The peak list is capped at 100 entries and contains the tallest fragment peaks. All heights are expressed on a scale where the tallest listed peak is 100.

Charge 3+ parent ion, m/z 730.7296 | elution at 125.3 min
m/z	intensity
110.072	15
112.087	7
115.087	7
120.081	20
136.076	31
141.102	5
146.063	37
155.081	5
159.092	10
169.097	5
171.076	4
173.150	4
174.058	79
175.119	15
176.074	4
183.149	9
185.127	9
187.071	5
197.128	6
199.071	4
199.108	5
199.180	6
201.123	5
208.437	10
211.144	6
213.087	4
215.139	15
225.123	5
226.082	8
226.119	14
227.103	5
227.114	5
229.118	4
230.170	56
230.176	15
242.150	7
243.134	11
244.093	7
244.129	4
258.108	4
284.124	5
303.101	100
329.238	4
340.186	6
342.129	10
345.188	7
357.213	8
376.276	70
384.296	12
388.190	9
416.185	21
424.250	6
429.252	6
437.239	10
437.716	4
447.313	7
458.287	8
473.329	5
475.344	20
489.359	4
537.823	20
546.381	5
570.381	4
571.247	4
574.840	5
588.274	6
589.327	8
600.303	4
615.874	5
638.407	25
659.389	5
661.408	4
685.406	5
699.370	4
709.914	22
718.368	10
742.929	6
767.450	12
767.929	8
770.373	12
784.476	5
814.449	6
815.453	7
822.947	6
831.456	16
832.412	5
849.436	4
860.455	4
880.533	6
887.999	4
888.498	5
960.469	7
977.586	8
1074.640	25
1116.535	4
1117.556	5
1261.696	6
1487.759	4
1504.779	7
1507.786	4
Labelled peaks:
mz,ion
376.276,y1 +K(+229.16)
475.344,y2 +V
638.407,y3 +Y
767.450,y4 +E
880.533,y5 +L
977.586,y6 +P
1074.640,y7 +P
537.823,y7 2+
615.874,y8 2+ +R
659.389,y9 2+ +S
709.914,y10 2+ +T
831.456,y12 2+ +QD
887.999,y13 2+ +I
174.058,b1 +(+42.01)-M
303.101,b2 +E
416.185,b3 +L
1116.535,b9
822.947,y12-NH3 2+
146.063,a1
388.190,a3
183.149,int PL-CO
211.144,int PL
215.139,int EL-CO
225.123,int EL-H2O
242.150,int IQ
243.134,int EL
244.093,int QD
340.186,int PLE
345.188,int TSR
437.239,int PPLE
600.303,int PPLEY
699.370,int PPLEYV
112.087,imm. R-NH3
136.076,imm. Y
230.170,cleaved tag
888.498,y13 2+ 13C
Possible peptides: {"(+42.01)-MELIQDTSRPPLEYVK(+229.16)": "secure"}
Modified residues: acetylation on the N-terminus and a TMT 6/10/11-plex tag on K16
Formula: C95[13C]4H161N22[15N]O30S
Monoisotopic mass: 2189.1605 Da
Precursor error: +3.0 ppm
Explained intensity: 62%

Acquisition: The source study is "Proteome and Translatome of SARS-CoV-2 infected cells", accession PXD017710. The origin of the sample is Homo sapiens. Recorded for this sample: run type: fraction series; material: cells; fraction: 3. The proteins had been digested by trypsin. Fragment spectra were generated by HCD and measured on Q Exactive HF.